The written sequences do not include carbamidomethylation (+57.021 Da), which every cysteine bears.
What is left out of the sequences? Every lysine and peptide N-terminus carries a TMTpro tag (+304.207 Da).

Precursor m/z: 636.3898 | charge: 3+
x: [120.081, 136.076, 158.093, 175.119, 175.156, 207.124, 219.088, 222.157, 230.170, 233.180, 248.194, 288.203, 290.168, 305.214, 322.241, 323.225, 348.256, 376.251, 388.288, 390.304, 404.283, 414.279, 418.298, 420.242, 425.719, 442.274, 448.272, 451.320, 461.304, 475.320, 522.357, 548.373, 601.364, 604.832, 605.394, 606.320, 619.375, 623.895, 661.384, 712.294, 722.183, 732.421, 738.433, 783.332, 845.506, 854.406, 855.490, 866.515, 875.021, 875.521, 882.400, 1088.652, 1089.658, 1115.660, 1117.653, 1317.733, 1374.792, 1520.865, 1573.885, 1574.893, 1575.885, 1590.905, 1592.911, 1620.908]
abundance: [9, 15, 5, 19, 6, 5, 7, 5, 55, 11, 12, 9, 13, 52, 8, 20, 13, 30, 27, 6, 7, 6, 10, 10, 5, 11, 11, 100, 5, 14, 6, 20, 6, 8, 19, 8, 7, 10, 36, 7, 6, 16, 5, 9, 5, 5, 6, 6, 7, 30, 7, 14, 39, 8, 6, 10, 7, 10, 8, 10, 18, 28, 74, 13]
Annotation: intact tag = 305.214, a1 = 348.256, b1 = 376.251, y1 = 451.320, b2 = 475.320, y2 = 548.373, y3 = 605.394, y9(2+) = 623.895, b4 = 661.384, b5 = 732.421, b6 = 845.506
Possible peptides:
* AVADAIRTSLGPK, probability 0.99
Theoretical neutral mass: 1906.1497 Da; Mass error: -1.1 ppm; Share of listed intensity explained: 32%; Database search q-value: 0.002; From protein: T-complex protein 1 subunit delta (Cct4, Q7TPB1); Position in protein: 43-55; Precursor neutral mass: 1906.148 Da; Stretches of unproven order: A3-D4, R7-L10

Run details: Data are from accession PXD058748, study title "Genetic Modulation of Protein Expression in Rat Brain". The biological material was derived from Rattus norvegicus. Sample details: material: whole brain. Enzyme: trypsin. Acquisition: HCD on Orbitrap Fusion.